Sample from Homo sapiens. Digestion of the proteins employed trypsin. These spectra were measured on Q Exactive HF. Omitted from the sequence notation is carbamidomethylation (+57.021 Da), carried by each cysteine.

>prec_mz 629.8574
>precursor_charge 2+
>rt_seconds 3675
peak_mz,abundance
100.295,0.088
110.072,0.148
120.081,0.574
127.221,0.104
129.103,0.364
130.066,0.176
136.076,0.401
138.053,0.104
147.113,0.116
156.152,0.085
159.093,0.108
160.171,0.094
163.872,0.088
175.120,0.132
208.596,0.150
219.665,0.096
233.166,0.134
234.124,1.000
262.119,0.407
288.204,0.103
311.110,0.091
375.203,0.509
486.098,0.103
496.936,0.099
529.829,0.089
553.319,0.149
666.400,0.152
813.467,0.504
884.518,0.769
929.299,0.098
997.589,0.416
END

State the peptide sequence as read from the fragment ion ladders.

The precursor at m/z 629.8574 with charge 2+ has a neutral mass of 1257.700 Da.

In the y series, reading runs from the C-terminus and begins at water plus a proton (19.018):
y1 175.120: +156.102 = R
y2 288.204: +113.084 = L/I
y4 553.319: +265.115 = possibly H + Q (order not shown)
y5 666.400: +113.081 = L/I
y6 813.467: +147.067 = F
y7 884.518: +71.051 = A
y8 997.589: +113.071 = L/I
Delta mass, final y ion to intact peptide (MH+): 261.12 = possibly F + N (order not shown)

b ions: N-terminus first, starting mass one proton (1.007):
b2 262.119: +261.112 = possibly F + N (order not shown)
b3 375.203: +113.084 = L/I

These steps get as far as <gap 261.112>LAFL<gap 265.115>LR, leaving the gaps open. L stands for leucine or isoleucine, which have the same mass.

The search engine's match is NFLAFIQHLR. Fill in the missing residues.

- NF: calculated 261.111, observed 261.112
- QH: calculated 265.117, observed 265.115
Calculated mass 1257.698 Da; observed 1257.700 Da.

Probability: 0.99
Peaks accounted for: 175.12 is y1, 288.20 is y2, 553.32 is y4, 666.40 is y5, 813.47 is y6, 884.52 is y7, 997.59 is y8, 262.12 is b2, 375.20 is b3, 234.12 is a2, 110.07 is imm H, 120.08 is imm F